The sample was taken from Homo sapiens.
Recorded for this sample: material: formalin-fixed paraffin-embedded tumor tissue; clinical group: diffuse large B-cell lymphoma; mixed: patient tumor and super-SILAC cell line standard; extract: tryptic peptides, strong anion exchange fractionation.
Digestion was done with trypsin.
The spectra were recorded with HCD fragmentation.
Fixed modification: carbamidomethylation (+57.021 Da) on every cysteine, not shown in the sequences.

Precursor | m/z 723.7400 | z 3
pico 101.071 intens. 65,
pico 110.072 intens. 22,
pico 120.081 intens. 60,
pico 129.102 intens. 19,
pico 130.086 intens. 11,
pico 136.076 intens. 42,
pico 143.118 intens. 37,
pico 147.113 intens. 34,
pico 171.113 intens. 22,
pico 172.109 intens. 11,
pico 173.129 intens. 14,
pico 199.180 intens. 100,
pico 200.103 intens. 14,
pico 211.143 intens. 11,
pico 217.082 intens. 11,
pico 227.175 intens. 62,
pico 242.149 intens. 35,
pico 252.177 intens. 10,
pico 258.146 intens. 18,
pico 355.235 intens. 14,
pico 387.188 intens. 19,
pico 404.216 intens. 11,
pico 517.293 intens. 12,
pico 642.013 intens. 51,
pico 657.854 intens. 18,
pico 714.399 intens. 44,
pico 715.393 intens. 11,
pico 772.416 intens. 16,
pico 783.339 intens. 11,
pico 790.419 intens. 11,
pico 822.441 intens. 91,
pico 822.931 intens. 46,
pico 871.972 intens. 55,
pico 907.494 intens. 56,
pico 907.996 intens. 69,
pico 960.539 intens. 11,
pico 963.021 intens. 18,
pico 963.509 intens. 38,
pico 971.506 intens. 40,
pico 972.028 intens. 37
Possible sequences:
* LLQAVTDLGWSRPTLIQEK selected as M+1 | 0.90
Monoisotopic mass: 2167.2001 Da; Bonds covered: 9 of 18; Source protein: Probable ATP-dependent RNA helicase DDX56 (DDX56, Q9NY93); Location: 18-36; Species: Homo sapiens; Order not fixed by the main ion series: T6-D7, G9-L15, Q17-E18
Marked peaks: 147.113 y1+, 404.216 y3+, 517.293 y4+, 657.854 y11++, 714.399 y12++, 822.441 y14++, 871.972 y15++, 907.494 y16++, 971.506 y17++, 227.175 b2+, 355.235 b3+, 129.102 y1-H2O+, 130.086 y1-NH3+, 258.146 y2-H2O+, 387.188 y3-NH3+, 963.021 y17-NH3++, 199.180 a2+, 143.118 int. AV-CO, 171.113 int. AV, 172.109 int. QA-CO, 200.103 int. QA, 217.082 int. TD, 242.149 int. LQ, 101.071 Q immonium, 907.996 y16++ isotope